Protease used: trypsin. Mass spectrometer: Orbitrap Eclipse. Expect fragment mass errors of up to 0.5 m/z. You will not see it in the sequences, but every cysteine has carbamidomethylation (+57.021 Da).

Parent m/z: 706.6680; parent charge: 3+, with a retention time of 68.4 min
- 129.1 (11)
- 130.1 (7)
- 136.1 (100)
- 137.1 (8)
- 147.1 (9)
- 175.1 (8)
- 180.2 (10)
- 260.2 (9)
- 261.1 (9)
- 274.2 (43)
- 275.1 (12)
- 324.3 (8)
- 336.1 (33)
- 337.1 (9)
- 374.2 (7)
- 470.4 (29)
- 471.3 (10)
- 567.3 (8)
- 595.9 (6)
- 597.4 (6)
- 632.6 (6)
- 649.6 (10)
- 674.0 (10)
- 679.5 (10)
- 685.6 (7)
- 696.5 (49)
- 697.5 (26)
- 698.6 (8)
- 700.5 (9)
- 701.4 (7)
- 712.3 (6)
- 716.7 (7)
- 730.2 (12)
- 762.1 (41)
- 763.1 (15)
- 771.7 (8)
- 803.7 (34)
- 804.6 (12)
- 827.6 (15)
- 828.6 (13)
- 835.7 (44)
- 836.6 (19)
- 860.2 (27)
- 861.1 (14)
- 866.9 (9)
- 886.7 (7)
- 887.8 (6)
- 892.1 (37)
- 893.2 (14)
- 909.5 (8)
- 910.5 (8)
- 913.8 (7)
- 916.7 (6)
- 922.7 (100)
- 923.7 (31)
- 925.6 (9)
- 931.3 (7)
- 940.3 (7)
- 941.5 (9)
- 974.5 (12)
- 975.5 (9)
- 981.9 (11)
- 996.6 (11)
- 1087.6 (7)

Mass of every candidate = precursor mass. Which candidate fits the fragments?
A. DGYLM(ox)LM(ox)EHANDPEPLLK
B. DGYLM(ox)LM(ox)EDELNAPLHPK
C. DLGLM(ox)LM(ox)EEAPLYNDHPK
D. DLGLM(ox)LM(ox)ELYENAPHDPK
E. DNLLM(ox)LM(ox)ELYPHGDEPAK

A. Matched b and y ion counts: 13 for A, 7 for B, 5 for C, 5 for D and 3 for E.

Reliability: 99%
Labelled peaks:
129.1  y1-H2O+
136.1  imm. Y
147.1  y1+
260.2  y2+
336.1  b3+
470.4  y4+
471.3  y4+ iso1
567.3  y10++
597.4  b10++
649.6  y16+++
679.5  y6-NH3+
696.5  y6+
697.5  y6+ iso1
762.1  y13++
835.7  y14++
892.1  y15++
925.6  y8+
996.6  y9+